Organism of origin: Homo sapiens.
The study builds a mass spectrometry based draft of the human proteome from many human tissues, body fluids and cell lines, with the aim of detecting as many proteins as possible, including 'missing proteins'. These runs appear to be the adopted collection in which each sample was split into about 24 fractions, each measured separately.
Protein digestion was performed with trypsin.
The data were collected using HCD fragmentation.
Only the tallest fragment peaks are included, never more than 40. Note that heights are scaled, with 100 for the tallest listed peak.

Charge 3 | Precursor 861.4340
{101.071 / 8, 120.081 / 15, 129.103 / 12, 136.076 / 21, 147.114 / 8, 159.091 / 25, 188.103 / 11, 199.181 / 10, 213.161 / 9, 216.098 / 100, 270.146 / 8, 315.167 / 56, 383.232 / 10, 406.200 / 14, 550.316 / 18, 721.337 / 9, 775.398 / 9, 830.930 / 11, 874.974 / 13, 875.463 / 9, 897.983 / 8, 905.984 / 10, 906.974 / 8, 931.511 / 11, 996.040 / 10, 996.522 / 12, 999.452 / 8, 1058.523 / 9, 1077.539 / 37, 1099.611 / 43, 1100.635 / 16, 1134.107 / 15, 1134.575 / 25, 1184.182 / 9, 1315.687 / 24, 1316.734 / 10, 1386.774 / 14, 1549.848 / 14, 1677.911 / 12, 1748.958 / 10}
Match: TNVLYELAQ[Deamidated]YASEPSEQELLRK
Confidence in the match: 65%
Alternatives: TNVLYELAQYASEPSEQELLRK selected as M+1 - 25%
Protein match: NADPH--cytochrome P450 reductase (POR, P16435)
Residues: 383-404
Organism: Homo sapiens
Precursor neutral mass: 2581.280 Da
Explained peaks, taking the likeliest candidate:
ion	m/z
Imm-Q	101.071
y1-H2O	129.103
Imm-Y	136.076
y1	147.114
a2	188.103
VL internal	213.161
b2	216.098
b3	315.167
LYE internal	406.200
y13^2	775.398
y9	1099.611
y19^2	1134.575
y11	1315.687